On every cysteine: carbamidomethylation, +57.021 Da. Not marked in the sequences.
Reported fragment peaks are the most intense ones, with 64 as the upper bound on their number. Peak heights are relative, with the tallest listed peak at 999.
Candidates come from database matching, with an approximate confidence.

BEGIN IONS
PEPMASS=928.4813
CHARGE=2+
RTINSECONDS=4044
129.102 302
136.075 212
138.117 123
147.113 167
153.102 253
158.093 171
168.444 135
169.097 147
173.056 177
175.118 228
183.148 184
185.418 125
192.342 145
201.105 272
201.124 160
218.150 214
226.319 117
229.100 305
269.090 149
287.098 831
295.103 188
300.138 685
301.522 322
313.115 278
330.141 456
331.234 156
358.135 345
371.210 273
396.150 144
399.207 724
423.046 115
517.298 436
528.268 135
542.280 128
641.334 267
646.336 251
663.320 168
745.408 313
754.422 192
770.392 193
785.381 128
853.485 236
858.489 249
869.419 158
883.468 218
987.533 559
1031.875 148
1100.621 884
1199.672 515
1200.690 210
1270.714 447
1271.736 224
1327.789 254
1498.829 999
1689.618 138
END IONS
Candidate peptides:
1. GDNAPMAVIELVEGEIAK	near certain, 99%
Calculated monoisotopic mass: 1854.9397 Da | Precursor error: +4.5 ppm | Matched intensity: 62% | Backbone bonds with an ion: 13 of 17 | Protein match: Large ribosomal subunit protein bL17 (rplQ, A0ABY6IA28) | Organism: Streptomyces peucetius
Identified fragments:
- y1-18, 129.102
- y1, 147.113
- internal AP, 169.097
- b2, 173.056
- internal PM-28, 201.105
- y2-17, 201.124
- y2, 218.150
- internal PM, 229.100
- b3-18, 269.090
- b3, 287.098
- internal APM, 300.138
- a4, 330.141
- y3, 331.234
- b4, 358.135
- internal PMAV, 399.207
- y5, 517.298
- internal PMAVIE, 641.334
- y6, 646.336
- y7, 745.408
- y8, 858.489
- b9, 869.419
- y9, 987.533
- y10, 1100.621
- y12, 1270.714
- y14, 1498.829

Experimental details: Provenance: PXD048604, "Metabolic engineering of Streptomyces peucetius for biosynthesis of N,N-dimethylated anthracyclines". Source organism: Streptomyces peucetius subsp. caesius. The sample was digested using trypsin. The measurements used Q Exactive HF as the mass spectrometer and HCD for fragmentation.